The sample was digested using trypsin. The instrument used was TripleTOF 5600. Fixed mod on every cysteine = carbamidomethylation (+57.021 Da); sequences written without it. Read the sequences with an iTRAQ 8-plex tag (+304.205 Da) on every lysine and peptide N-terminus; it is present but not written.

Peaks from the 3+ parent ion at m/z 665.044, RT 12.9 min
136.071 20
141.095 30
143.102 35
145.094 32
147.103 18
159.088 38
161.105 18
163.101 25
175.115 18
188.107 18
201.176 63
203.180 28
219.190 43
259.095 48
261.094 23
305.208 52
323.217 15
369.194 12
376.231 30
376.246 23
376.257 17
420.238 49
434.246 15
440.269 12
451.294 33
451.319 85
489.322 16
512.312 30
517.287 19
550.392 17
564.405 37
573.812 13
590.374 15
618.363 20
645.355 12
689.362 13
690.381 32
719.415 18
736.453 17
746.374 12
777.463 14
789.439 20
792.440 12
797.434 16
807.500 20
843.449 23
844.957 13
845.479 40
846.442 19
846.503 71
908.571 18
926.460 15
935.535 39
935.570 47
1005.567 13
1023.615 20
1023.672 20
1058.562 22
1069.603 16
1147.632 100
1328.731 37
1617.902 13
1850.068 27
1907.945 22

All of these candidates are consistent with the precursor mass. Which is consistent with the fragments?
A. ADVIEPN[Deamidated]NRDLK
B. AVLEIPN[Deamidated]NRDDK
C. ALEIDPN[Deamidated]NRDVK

C fits best. A count of matched b and y ions gives 4 for A, 3 for B and 9 for C.

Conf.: strong, 90%
Annotated peaks: b1 at 376.246, y1 at 451.319, y6-NH3++ at 517.287, y2 at 550.392, a3 at 590.374, b5 at 846.503, y5 at 935.570, b7 at 1058.562, y7 at 1147.632, b9 at 1328.731, y11 at 1617.902